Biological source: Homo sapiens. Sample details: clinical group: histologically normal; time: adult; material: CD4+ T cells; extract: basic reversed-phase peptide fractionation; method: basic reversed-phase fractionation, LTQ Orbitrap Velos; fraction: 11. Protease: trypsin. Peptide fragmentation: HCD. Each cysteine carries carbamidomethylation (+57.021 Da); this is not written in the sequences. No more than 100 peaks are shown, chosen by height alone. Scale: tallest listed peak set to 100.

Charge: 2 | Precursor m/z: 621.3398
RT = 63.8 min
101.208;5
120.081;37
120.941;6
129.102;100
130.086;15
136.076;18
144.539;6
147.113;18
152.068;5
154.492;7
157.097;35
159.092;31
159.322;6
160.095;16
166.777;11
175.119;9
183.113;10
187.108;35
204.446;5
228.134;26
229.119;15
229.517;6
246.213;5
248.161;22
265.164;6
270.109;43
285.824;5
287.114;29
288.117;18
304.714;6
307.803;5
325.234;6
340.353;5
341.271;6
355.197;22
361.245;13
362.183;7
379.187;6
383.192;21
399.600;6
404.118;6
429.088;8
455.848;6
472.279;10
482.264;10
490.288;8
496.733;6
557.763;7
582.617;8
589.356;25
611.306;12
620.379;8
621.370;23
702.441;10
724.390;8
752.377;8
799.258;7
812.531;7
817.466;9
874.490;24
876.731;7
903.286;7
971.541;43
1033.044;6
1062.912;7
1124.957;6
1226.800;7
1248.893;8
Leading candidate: (carb)-LNPGDIVELTK
Confidence: 0.99
Mods: carbamylation on the N-terminus; Elemental formula: C54H92N14O19; Theoretical neutral mass: 1240.6663 Da; Error: -1.0 ppm; Bond coverage: 10 of 10; Species: Homo sapiens; Stretches of unproven order: none
Peaks accounted for: {"129.102": "a1", "130.086": "y1-NH3", "147.113": "y1", "157.097": "b1", "248.161": "y2", "270.109": "internal-PGD", "361.245": "y3", "383.192": "internal-PGDI", "472.279": "y4-H2O", "482.264": "internal-PGDIV", "490.288": "y4", "589.356": "y5", "611.306": "internal-PGDIVE", "702.441": "y6", "817.466": "y7", "874.490": "y8", "971.541": "y9"}